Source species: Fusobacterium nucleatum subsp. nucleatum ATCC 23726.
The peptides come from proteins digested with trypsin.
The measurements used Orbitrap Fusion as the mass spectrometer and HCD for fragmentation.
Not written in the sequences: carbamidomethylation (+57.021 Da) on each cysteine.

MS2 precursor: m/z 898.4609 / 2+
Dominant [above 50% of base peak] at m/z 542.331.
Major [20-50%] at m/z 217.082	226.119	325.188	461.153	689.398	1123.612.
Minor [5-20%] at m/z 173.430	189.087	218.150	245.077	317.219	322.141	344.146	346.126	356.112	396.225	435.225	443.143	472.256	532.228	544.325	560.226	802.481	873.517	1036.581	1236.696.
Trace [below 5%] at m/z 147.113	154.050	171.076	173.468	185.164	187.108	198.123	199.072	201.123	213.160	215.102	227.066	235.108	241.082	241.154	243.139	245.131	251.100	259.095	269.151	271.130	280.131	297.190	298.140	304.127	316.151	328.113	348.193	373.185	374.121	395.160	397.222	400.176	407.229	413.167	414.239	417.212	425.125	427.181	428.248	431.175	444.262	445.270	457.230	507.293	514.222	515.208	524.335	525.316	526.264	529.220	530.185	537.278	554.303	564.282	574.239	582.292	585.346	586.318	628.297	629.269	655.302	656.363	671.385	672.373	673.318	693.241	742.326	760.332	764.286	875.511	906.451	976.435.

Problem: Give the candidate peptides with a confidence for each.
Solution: SEEDVLSYALFPQVAK - 99%

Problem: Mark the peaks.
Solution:
mz,ion
147.113,y1
218.150,y2
317.219,y3
542.331,y5
689.398,y6
802.481,y7
873.517,y8
1036.581,y9
1123.612,y10
1236.696,y11
217.082,b2
346.126,b3
461.153,b4
560.226,b5
760.332,b7
201.123,y2-17
428.248,y4-17
672.373,y6-17
199.072,b2-18
328.113,b3-18
443.143,b4-18
742.326,b7-18
976.435,b9-18
189.087,a2
532.228,a5
185.164,int VL-28
187.108,int DV-28
198.123,int PQ-28
213.160,int VL
215.102,int DV
226.119,int PQ
227.066,int ED-18
235.108,int YA
245.077,int ED
251.100,int SY
304.127,int SYA-18
322.141,int SYA
325.188,int PQV
344.146,int EDV
348.193,int YAL
356.112,int EED-18
373.185,int FPQ
374.121,int EED
396.225,int PQVA
435.225,int LSYA
457.230,int EDVL
472.256,int FPQV

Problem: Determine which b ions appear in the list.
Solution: b2, b3, b4, b5 and b7.